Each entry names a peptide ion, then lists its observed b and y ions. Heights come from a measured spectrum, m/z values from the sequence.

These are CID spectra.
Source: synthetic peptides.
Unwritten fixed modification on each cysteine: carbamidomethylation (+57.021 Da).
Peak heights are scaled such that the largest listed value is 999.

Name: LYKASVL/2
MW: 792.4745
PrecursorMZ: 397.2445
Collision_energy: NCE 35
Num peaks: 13
132.102 190 y(1)
231.170 40 y(2)
277.155 260 b(2)
318.202 140 y(3)
331.697 70 b(6)^2
340.703 20 y(6)^2
389.239 130 y(4)
405.250 10 b(3)
476.287 20 b(4)
517.334 999 y(5)
563.319 40 b(5)
662.387 569 b(6)
680.398 280 y(6)

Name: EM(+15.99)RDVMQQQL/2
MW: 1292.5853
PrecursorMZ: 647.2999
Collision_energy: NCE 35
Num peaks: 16
260.160 100 y(2)
388.219 110 y(3)
389.665 40 b(6)^2
453.694 60 b(7)^2
509.261 50 y(8)^2
516.278 230 y(4)
517.723 150 b(8)^2
548.213 30 b(4)
581.753 999 b(9)^2
582.779 160 y(9)^2
647.282 10 b(5)
746.387 30 y(6)
778.322 170 b(6)
906.381 130 b(7)
1017.515 40 y(8)
1034.439 250 b(8)

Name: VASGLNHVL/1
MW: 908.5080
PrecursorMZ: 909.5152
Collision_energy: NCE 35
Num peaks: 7
368.229 40 y(3)
482.272 30 y(4)
542.293 10 b(6)
652.378 30 y(6)
679.352 370 b(7)
739.410 100 y(7)
778.421 999 b(8)

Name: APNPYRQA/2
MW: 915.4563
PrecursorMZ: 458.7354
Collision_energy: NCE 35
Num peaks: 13
169.097 80 b(2)
218.114 10 y(2)
283.140 100 b(3)
317.669 190 y(5)^2
350.182 10 b(6)^2
374.690 539 y(6)^2
414.212 190 b(7)^2
423.217 969 y(7)^2
537.278 80 y(4)
543.256 20 b(5)
634.331 999 y(5)
699.357 50 b(6)
748.374 340 y(6)

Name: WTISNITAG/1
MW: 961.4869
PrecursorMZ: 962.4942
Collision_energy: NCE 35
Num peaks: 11
361.208 12 y(4)
401.218 37 b(3)
475.251 25 y(5)
488.250 25 b(4)
562.283 87 y(6)
602.293 137 b(5)
675.367 62 y(7)
715.377 899 b(6)
776.415 25 y(8)
816.425 337 b(7)
887.462 999 b(8)

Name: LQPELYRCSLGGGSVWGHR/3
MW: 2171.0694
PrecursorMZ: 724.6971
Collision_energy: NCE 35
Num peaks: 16
242.150 50 b(2)
456.725 10 y(9)^2
555.279 30 y(4)
574.282 10 b(9)^2
630.824 30 b(10)^2
659.335 10 b(11)^2
687.845 20 b(12)^2
714.849 20 y(13)^2
716.356 50 b(13)^2
796.381 20 y(14)^2
809.406 10 b(15)^2
852.923 20 y(15)^2
855.422 20 y(8)
912.443 40 y(9)
965.971 999 y(17)^2
999.486 20 b(18)^2

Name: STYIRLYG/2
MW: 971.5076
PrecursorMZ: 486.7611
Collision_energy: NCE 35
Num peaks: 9
189.087 200 b(2)
352.187 220 y(3)
392.721 490 y(6)^2
443.245 40 y(7)^2
449.245 20 b(7)^2
465.234 549 b(4)
508.288 999 y(4)
621.372 589 y(5)
784.435 709 y(6)

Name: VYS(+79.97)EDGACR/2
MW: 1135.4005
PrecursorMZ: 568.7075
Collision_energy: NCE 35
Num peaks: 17
175.119 30 y(1)
263.139 100 b(2)
335.150 70 y(2)
354.142 20 y(6)^2
406.187 40 y(3)
430.137 60 b(3)
437.642 20 y(7)^2
463.208 110 y(4)
559.180 999 b(4)
578.235 80 y(5)
674.207 40 b(5)
707.278 50 y(6)
731.228 30 b(6)
802.266 10 b(7)
874.276 240 y(7)
962.296 30 b(8)
1037.339 20 y(8)